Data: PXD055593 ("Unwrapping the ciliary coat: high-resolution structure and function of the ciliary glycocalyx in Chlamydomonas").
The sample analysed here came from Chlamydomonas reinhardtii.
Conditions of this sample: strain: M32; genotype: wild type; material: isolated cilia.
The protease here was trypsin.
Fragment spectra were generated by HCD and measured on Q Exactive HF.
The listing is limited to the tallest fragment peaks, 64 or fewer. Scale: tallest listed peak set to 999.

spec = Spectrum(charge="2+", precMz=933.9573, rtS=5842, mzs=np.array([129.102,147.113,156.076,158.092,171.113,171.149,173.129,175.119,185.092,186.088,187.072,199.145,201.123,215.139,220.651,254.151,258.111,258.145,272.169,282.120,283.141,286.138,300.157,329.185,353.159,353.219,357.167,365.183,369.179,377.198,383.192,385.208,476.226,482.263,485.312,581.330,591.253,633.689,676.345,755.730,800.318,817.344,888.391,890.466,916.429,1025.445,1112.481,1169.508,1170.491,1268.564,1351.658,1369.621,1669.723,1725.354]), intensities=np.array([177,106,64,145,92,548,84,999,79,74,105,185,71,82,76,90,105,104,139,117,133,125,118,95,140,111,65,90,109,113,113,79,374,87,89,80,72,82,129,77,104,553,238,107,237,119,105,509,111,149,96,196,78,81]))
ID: VVEGLTVGSHAPEDWDR, 99%
Monoisotopic mass: 1865.8908 Da | Precursor error: +5.0 ppm | Protein: Uncharacterized protein (CHLRE_16g688650v5, A0A2K3CU52) | Protein positions: 412-428 | Taxon: Chlamydomonas reinhardtii
Fragment matches: 158.092 -> y1-NH3, 171.113 -> int(GL), 171.149 -> a2, 173.129 -> int(TV-CO), 175.119 -> y1, 187.072 -> int(EG), 199.145 -> b2, 201.123 -> int(TV), 215.139 -> int(LT), 258.145 -> int(TVG), 282.120 -> int(GSH), 286.138 -> int(VEG), 300.157 -> int(EGL), 353.159 -> int(GSHA), 385.208 -> b4, 476.226 -> y3, 581.330 -> b6-H2O, 591.253 -> y4, 800.318 -> y6-NH3, 817.344 -> y6, 888.391 -> y7, 1025.445 -> y8, 1112.481 -> y9, 1169.508 -> y10, 1268.564 -> y11, 1369.621 -> y12